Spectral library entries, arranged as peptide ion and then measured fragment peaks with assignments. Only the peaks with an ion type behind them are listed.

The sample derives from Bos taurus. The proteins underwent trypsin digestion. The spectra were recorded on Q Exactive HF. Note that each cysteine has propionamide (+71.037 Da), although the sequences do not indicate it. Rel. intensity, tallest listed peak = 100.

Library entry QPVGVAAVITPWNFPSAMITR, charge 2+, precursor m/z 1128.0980
175.119 , 8 y1 / 197.130 , 6 int(PV) / 208.108 , 9 b2-H2O / 226.117 , 5 b2 / 308.159 , 11 b3-NH3 / 325.187 , 12 b3 / 365.183 , 21 b4-NH3 / 463.266 , 9 b5-H2O /
464.250 , 47 b5-NH3 / 481.276 , 6 b5 / 534.302 , 7 b6-H2O / 535.286 , 44 b6-NH3 / 552.303 , 5 b6 / 606.325 , 26 b7-NH3 / 623.346 , 9 b7 / 705.393 , 12 b8-NH3 /
722.416 , 8 b8 / 775.409 , 13 y7 / 817.500 , 5 b9-H2O / 918.535 , 5 b10-H2O / 922.473 , 6 y8 / 1036.512 , 7 y9 / 1119.102 , 100 precursor-H2O++ / 1119.589 , 89 precursor-NH3++ /
1319.654 , 77 y11 / 1403.691 , 5 y12-NH3 / 1420.697 , 50 y12 / 1533.791 , 55 y13 / 1632.857 , 32 y14 / 1703.884 , 23 y15 / 1774.897 , 26 y16 / 1930.975 , 7 y18 /
2030.071 , 9 y19
Confidence in the match: very likely, 90%

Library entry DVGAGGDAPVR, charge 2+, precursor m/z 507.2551
72.081 , 42 immonium V / 101.071 , 17 int(GA-CO) / 129.065 , 9 int(GA) / 129.102 , 29 int(VG-CO) / 157.096 , 13 int(VG) / 169.132 , 6 int(PV-CO) / 175.118 , 14 y1 / 187.108 , 100 a2 /
197.129 , 6 int(PV) / 215.102 , 28 b2 / 244.130 , 7 a3 / 272.123 , 36 b3 / 371.238 , 11 y3 / 442.275 , 23 y4 / 614.324 , 9 y6 / 671.347 , 47 y7 /
799.399 , 44 y9
Confidence in the match: near certain, 99%

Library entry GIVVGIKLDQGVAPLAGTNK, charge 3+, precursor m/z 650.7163
141.066 , 22 int(GT-H2O) / 143.117 , 75 a2 / 147.113 , 17 y1 / 159.076 , 12 int(GT) / 171.112 , 45 b2 / 228.133 , 15 int(GVA) / 261.155 , 14 y2 / 270.180 , 65 b3 /
350.701 , 34 y7++ / 490.261 , 31 y5 / 603.340 , 24 y6 / 700.397 , 100 y7 / 706.403 , 17 y14++ / 771.437 , 54 y8 / 791.453 , 27 y16++ / 840.981 , 33 y17++ /
890.519 , 24 y18++ / 927.529 , 23 y10 / 1080.637 , 21 b11 / 1283.699 , 13 y13
Confidence in the match: near certain, 99%

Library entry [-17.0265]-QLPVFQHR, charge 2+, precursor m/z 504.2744
70.066 , 86 immonium P / 72.081 , 24 immonium V / 86.097 , 78 immonium L/I / 101.071 , 8 immonium Q / 110.071 , 9 immonium H / 120.081 , 49 immonium F / 175.118 , 27 y1 / 197.128 , 53 a2 /
294.155 , 8 y4++ / 312.176 , 27 y2 / 322.174 , 25 b3 / 343.688 , 11 y5++ / 392.217 , 85 y6++ / 393.248 , 11 a4 / 421.246 , 14 b4 / 440.235 , 26 y3 /
587.303 , 100 y4 / 686.366 , 28 y5 / 783.427 , 20 y6
Confidence in the match: near certain, 99%

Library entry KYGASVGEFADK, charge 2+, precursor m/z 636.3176
120.081 , 21 immonium F / 129.102 , 100 y1-H2O / 147.112 , 13 y1 / 262.138 , 14 y2 / 480.243 , 13 y4 / 627.802 , 20 precursor-NH3++ / 666.307 , 15 y6 / 852.404 , 10 y8 /
980.466 , 45 y10 / 1143.534 , 33 y11
Confidence in the match: near certain, 99%